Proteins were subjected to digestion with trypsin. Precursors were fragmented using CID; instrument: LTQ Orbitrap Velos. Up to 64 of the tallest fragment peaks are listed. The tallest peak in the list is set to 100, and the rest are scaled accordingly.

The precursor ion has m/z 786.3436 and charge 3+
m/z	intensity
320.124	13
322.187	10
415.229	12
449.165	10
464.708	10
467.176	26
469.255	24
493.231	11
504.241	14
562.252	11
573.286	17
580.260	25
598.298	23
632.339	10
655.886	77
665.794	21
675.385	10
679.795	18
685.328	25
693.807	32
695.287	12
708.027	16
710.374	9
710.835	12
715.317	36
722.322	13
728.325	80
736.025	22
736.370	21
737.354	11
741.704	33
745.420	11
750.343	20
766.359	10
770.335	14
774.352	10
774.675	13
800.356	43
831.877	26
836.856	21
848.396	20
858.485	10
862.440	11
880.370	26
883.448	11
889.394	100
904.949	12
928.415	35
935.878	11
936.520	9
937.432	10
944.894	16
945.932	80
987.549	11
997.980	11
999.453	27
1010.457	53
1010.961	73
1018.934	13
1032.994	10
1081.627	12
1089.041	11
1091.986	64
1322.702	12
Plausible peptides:
1. SSYEIDYIHSYAQDSEFFR - 0.90
Mods: none
Molecular formula: C107H145N25O36
Error: -8.2 ppm
Matched intensity: 62%
Interpreted peaks:
889.394 → y14++
945.932 → y15++
728.325 → y17+++
1010.961 → y16++ M+1
1010.457 → y16++
800.356 → y6
715.317 → b12++
928.415 → y7
693.807 → y11++
999.453 → y8
831.877 → y13++
880.370 → b15++
467.176 → b4
685.328 → y5
580.260 → b5
469.255 → y3
598.298 → y4
836.856 → b14++
750.343 → y12++
679.795 → b11++
944.894 → b16++
770.335 → b13-H2O++
320.124 → b3-H2O
695.287 → b6
562.252 → b5-H2O
935.878 → b16-H2O++
493.231 → int. SYEI
322.187 → y2
464.708 → y7++
449.165 → b4-H2O
937.432 → y15-NH3++